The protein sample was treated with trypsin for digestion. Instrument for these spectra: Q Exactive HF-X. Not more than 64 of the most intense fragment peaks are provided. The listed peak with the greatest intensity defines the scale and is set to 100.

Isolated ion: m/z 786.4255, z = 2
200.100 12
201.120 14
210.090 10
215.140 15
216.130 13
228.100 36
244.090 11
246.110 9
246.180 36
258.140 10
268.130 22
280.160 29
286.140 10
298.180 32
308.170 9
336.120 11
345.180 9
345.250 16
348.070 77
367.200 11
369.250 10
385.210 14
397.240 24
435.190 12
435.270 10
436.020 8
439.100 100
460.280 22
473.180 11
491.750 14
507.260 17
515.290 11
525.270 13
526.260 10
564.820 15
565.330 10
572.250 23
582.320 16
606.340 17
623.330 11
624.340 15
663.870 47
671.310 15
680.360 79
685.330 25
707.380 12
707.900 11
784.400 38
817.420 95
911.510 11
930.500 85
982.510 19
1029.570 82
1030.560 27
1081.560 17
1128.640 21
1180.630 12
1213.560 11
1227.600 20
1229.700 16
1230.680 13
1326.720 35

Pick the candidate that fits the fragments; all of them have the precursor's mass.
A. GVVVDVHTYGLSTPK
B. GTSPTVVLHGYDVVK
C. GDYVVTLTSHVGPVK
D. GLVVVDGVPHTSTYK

GTSPTVVLHGYDVVK, listed as B. Matches (b and y ions) = 0 for A, 17 for B, 3 for C and 1 for D.

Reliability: confident
Assigned peaks:
m/z 228.100: b3-H2O
m/z 246.110: b3
m/z 246.180: y2
m/z 268.130: int TSP-H2O
m/z 286.140: int TSP
m/z 308.170: int LHG
m/z 336.120: int GYD
m/z 345.250: y3
m/z 385.210: int SPTV
m/z 435.190: int GYDV
m/z 460.280: y4
m/z 473.180: int HGYD
m/z 515.290: y9++
m/z 525.270: b6-H2O
m/z 564.820: y10++
m/z 606.340: y11-H2O++
m/z 623.330: y5
m/z 624.340: b7-H2O
m/z 663.870: y12++
m/z 680.360: y6
m/z 707.380: y13++
m/z 817.420: y7
m/z 930.500: y8
m/z 1029.570: y9
m/z 1128.640: y10
m/z 1227.600: b12
m/z 1229.700: y11
m/z 1326.720: y12